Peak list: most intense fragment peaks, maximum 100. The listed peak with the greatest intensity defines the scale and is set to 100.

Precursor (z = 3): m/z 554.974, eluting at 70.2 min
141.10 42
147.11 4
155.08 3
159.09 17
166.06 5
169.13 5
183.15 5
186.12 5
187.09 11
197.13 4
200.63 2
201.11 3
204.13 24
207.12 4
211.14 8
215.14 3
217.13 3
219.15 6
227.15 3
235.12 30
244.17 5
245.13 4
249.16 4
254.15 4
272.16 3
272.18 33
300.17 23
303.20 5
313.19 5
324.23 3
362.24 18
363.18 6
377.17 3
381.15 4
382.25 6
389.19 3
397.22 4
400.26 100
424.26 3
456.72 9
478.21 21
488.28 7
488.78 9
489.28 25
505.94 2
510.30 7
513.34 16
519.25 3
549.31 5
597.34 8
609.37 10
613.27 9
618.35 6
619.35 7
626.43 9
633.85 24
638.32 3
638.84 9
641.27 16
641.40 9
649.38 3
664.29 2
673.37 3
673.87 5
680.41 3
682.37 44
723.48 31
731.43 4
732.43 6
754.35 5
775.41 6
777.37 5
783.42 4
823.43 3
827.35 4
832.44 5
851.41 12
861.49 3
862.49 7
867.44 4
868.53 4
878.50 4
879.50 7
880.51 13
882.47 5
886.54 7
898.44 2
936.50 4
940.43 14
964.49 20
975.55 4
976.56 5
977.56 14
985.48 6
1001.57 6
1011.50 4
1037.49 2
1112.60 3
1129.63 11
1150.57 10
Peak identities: 147.11: y1 +K | 204.13: y2 +G | 303.20: y3 +V | 400.26: y4 +P | 200.63: y4^2 | 513.34: y5 +I | 626.43: y6 +L | 723.48: y7 +P | 362.24: y7^2 | 886.54: y8 +Y | 1001.57: y9 +D | 1129.63: y10 +Q | 633.85: y11^2 +H | 682.37: y12^2 +P | 775.41: y13^2 +W | 300.17: b2 +IW | 397.22: b3 +P | 777.37: b6 +HQD | 389.19: b6^2 | 940.43: b7 +Y | 1037.49: b8 +P | 519.25: b8^2 | 1150.57: b9 +L | 186.12: y2-H2O | 382.25: y4-H2O | 1112.60: y10-NH3 | 673.37: y12-H2O^2 | 673.87: y12-NH3^2 | 272.18: a2 | 169.13: internal-PV-CO | 183.15: internal-PL-CO | 197.13: internal-PV | 207.12: internal-PH-CO | 211.14: internal-PL | 235.12: internal-PH | 254.15: internal-PVG | 324.23: internal-PLI | 363.18: internal-PHQ | 381.15: internal-HQD | 478.21: internal-PHQD | 641.27: internal-PHQDY | 159.09: imm(W)
Proposed sequence: IWPHQDYPLIPVGK [very strong]
Mods: none; Formula: C81H119N19O19; Calculated mass: 1661.8930 Da; Intensity explained: 59%; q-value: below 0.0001; Protein: Catalase (Cat, G3GYY6); Location: 330-343; Organism: Cricetulus griseus; Measured neutral mass: 1661.900 Da; Order not shown by the fragments: none
Further peaks fit a co-eluting peptide: MPFLSISSPK (2+, m/z 553.80): 244.17: y2 | 618.35: y6 | 731.43: y7 | 878.50: y8 | 975.55: y9

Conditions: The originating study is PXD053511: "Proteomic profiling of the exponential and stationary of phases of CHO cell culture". Sample origin: Cricetulus griseus. Recorded for this sample: strain: CHO-K1GS (non-antibody producing); material: cell pellet; medium: CD FortiCHO with 4 mM L-glutamine; treatment: cycloheximide before harvest; dose: 100 µg/ml for 5 min; time: 96 h (exponential phase). Digest: trypsin. Spectra were recorded on Orbitrap Eclipse using HCD fragmentation.